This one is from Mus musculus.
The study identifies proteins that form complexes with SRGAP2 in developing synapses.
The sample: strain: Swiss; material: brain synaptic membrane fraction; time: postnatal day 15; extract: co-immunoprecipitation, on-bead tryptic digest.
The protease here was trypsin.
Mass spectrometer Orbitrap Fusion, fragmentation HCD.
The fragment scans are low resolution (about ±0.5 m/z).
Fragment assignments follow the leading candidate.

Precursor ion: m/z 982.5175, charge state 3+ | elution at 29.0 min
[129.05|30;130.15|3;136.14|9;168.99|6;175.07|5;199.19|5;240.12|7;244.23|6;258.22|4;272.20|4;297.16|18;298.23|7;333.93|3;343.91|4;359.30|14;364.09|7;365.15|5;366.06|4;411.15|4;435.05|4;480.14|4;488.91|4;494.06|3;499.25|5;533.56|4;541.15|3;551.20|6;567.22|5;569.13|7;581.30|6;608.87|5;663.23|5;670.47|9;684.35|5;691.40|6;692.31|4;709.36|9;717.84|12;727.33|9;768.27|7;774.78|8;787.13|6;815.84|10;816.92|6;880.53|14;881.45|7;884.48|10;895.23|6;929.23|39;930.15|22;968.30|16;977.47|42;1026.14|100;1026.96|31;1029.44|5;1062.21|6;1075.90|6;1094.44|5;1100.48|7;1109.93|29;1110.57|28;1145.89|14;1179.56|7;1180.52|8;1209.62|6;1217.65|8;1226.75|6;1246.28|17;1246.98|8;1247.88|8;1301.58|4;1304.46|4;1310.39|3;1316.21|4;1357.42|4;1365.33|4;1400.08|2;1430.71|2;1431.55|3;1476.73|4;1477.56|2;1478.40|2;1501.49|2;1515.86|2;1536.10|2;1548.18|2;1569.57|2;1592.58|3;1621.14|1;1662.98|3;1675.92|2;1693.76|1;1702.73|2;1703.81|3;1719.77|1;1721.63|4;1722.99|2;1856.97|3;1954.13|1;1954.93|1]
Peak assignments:
- y10, 1226.75
- y14, 1662.98
- y15^2 +P, 880.53
- y16 +P, 1856.97
- y16^2, 929.23
- y17 +P, 1954.13
- y17^2, 977.47
- y18^2 +P, 1026.14
- y20^2 +PA, 1109.93
- y21^2 +A, 1145.89
- y23^2 +GS, 1217.65
- y24^2 +G, 1246.28
- y25^2 +Q, 1310.39
- b7, 569.13
- b9 +SA, 727.33
- b11 +PA, 895.23
- b19, 1719.77
- y1-H2O, 129.05
- b7-H2O, 551.20
- b9-H2O, 709.36
- y22-H2O^2 or y22-NH3^2, 1180.52
Rank 1: SAPAQGGSAPAPPPPPTHTVQHEGFLLRK (high, 90%)
Modifications: none
Molecular formula: C132H205N39O38
Calculated mass: 2944.5308 Da
Mass error: -0.0 ppm
Intensity explained: 43%
Backbone bonds with an ion: 12 of 28
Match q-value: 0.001
Source protein: Spectrin beta chain (Sptbn4, Q8VIE5)